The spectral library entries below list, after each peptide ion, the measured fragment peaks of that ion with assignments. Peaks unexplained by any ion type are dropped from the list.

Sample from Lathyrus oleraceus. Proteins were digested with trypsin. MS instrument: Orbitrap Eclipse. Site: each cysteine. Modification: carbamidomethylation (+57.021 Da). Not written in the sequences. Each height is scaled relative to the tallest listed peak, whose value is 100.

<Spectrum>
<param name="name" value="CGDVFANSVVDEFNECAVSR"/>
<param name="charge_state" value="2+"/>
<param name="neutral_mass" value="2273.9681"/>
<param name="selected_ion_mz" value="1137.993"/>
<mass>120.0805 175.1190 262.1507 333.1559 361.2214 432.2538 592.2866 703.3221 721.3342 834.3116 835.3749 982.4439 1111.4869 1226.5167 1325.5823 1424.6494 1511.6782 1625.7231 1696.7430</mass>
<ab>13 10 25 7 12 8 21 6 9 20 26 42 31 79 100 25 31 22 8</ab>
<annotation>"imm. F" "y1" "y2" "internal-FAN" "y3" "y4" "y5" "y6-H2O" "y6" "b8-NH3" "y7" "y8" "y9" "y10" "y11" "y12" "y13" "y14" "y15"</annotation>
</Spectrum>
Confidence in the match: 99%